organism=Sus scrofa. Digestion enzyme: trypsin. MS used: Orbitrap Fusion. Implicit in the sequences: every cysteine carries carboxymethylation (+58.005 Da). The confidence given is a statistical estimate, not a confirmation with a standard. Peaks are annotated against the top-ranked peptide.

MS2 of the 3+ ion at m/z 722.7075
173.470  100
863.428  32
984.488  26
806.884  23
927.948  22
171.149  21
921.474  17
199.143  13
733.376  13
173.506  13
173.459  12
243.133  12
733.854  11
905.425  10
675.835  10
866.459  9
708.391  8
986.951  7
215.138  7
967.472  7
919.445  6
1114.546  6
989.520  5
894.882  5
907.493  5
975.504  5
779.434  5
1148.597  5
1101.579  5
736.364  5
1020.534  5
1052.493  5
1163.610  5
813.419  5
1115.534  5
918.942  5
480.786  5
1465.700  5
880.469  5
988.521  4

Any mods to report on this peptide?
No, none.

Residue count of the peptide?
Number of residues: 19.

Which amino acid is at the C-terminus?
R, arginine.

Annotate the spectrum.
736.364 (y6), 921.474 (y8 +GK), 1020.534 (y9 +V), 1148.597 (y10 +Q), 675.835 (y12^2 +SD), 1465.700 (y13 +D), 806.884 (y14^2 +F), 863.428 (y15^2 +L), 927.948 (y16^2 +E), 984.488 (y17^2 +I), 199.143 (b2 +VV), 918.942 (y16-18^2), 919.445 (y16-17^2), 171.149 (a2), 215.138 (internal IE-28), 243.133 (internal IE)

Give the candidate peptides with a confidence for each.
VVIELFDSDQVGKDEFLGR (99%)

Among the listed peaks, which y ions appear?
y6, y8, y9, y10, y12, y13, y14, y15, y16 and y17.